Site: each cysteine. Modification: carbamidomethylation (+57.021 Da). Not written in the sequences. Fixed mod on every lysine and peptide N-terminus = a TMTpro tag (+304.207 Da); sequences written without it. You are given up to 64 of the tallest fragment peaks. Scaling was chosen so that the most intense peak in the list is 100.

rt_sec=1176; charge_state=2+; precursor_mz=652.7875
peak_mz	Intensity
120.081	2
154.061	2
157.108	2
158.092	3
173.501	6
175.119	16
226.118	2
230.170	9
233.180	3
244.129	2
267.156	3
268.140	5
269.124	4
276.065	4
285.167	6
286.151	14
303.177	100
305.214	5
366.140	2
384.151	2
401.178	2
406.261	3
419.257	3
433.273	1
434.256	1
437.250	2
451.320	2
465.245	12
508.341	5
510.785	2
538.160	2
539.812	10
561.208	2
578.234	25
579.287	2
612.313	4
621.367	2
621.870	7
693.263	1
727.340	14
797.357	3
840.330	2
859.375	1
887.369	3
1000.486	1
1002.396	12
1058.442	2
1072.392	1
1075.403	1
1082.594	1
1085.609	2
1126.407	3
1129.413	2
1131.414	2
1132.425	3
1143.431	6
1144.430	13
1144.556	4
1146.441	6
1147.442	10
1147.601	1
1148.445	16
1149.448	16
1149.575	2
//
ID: CFDCDQR (99%)
Monoisotopic mass: 1303.5610 Da
Error: -0.4 ppm
Explained intensity: 57%
Backbone bonds with an ion: 6 of 6
Source protein: Arf-GAP domain and FG repeat-containing protein 1 (Agfg1, Q4KLH5)
Residues: 29-35
Neutral mass: 1303.560 Da
Stretches of unproven order: none
Fragment ions:
120.081 → imm(F)
157.108 → y1-H2O
158.092 → y1-NH3
175.119 → y1
276.065 → internal DC
285.167 → y2-H2O
286.151 → y2-NH3
303.177 → y2
305.214 → tag ion
401.178 → y3-NH3
437.250 → a1
465.245 → b1
538.160 → internal FDCD
561.208 → y4-NH3
578.234 → y4
612.313 → b2
693.263 → y5
727.340 → b3
840.330 → y6
859.375 → a4
887.369 → b4
1002.396 → b5

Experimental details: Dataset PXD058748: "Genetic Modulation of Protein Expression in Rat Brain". The sample was sourced from Rattus norvegicus. Sample details: material: whole brain. The protein sample was treated with trypsin for digestion. The spectra come from Orbitrap Fusion, and fragmentation was by HCD.